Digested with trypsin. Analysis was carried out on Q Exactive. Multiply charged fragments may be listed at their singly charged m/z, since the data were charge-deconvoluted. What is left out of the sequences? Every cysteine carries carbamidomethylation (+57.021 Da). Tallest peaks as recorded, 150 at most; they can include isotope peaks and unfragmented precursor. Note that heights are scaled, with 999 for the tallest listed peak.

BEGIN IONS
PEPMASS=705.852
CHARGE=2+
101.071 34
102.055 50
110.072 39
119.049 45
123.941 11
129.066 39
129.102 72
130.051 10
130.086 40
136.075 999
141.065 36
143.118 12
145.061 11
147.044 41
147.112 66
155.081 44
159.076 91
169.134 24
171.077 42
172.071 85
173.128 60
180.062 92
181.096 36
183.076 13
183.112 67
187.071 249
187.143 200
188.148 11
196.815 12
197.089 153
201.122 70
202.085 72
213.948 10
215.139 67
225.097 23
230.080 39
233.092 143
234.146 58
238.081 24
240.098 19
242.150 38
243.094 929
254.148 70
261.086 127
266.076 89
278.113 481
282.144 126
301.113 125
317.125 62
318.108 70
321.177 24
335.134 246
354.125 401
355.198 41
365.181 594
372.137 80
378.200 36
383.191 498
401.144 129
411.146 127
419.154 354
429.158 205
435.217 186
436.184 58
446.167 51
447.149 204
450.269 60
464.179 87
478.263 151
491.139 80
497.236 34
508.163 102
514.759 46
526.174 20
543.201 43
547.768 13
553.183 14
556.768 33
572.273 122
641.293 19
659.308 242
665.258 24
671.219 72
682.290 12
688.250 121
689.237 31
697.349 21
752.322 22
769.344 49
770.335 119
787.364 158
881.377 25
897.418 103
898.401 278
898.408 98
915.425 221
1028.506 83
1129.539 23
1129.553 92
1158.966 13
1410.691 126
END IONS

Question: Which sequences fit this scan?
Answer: [Gln->pyro-Glu]-QAVTIQQSHGGSSK
Match probability: 99%

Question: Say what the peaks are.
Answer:
- imm Q, 101.071
- imm H, 110.072
- y1-H2O, 129.102
- y1-NH3, 130.086
- y1, 147.112
- a2, 155.081
- b2, 183.076
- y2, 234.146
- a3, 254.148
- b3, 282.144
- y3, 321.177
- a4, 355.198
- b4-H2O, 365.181
- y4, 378.200
- b4, 383.191
- y5, 435.217
- b5-H2O, 478.263
- y10^2, 514.759
- y11-NH3^2, 556.768
- y6, 572.273
- y7-H2O, 641.293
- y7, 659.308
- y8-NH3, 770.335
- y8, 787.364
- y9-H2O, 897.418
- y9-NH3, 898.401
- y9, 915.425
- y10, 1028.506
- y11, 1129.553
- precursor, 1410.691

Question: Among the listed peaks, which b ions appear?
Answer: b2, b3 and b4.

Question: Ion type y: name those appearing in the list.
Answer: y1, y2, y3, y4, y5, y6, y7, y8, y9, y10 and y11.

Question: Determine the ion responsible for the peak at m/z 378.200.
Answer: m/z 378.200 is identified as y4, representing the last 4 residues (GSSK), charge 1+.

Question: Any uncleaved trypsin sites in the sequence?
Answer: None.